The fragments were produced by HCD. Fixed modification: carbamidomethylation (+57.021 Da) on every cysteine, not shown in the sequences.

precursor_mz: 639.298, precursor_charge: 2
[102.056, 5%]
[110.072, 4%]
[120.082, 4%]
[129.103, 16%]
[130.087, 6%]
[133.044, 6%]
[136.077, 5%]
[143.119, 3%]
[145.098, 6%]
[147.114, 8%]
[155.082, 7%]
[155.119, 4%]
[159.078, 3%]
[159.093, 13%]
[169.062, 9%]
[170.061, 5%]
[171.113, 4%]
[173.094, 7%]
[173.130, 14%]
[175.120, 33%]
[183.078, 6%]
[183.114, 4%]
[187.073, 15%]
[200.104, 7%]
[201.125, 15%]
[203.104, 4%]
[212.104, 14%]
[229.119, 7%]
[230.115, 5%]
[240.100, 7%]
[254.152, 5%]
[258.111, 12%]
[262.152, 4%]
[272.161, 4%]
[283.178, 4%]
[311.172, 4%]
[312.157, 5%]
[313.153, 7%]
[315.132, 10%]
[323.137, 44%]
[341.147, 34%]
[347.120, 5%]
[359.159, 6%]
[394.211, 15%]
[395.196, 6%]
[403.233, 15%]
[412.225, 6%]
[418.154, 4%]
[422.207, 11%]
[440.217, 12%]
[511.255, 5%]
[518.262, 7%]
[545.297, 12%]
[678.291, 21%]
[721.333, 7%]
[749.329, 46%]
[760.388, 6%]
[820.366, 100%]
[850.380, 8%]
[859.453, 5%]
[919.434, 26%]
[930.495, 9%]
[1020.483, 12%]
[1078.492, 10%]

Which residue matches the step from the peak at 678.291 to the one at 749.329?
The gap is 71.038, which matches alanine (A), residue mass 71.037.

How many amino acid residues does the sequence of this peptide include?
The peptide has 12 residues.

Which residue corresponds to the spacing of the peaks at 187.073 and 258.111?
Difference 71.038, in line with alanine (A) (residue mass 71.037).

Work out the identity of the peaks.
175.120 y1 +R, 403.233 y3 +LD, 518.262 y4 +D, 678.291 y5 +C, 749.329 y6 +A, 820.366 y7 +A, 919.434 y8 +V, 1020.483 y9 +T, 187.073 b2 +EG, 258.111 b3 +A, 359.159 b4 +T, 169.062 b2-H2O, 240.100 b3-H2O, 341.147 b4-H2O, 440.217 b5-H2O, 511.255 b6-H2O, 102.056 a1, 159.078 a2, 230.115 a3, 143.119 internal-VA-CO, 145.098 internal-AT-CO, 155.082 internal-AT-H2O, 171.113 internal-VA, 173.094 internal-AT, 173.130 internal-TV-CO, 183.114 internal-TV-H2O, 201.125 internal-TV, 229.119 internal-DL, 254.152 internal-ATV-H2O, 272.161 internal-ATV, 133.044 immonium C(cam)

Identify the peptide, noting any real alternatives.
EGATVAACDLDR
Probability: 99%
Runners-up: none

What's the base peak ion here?
The signal at m/z 820.366 is annotated y7: the last 7 residues (AACDLDR), charge 1+.

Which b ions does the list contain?
b2, b3 and b4.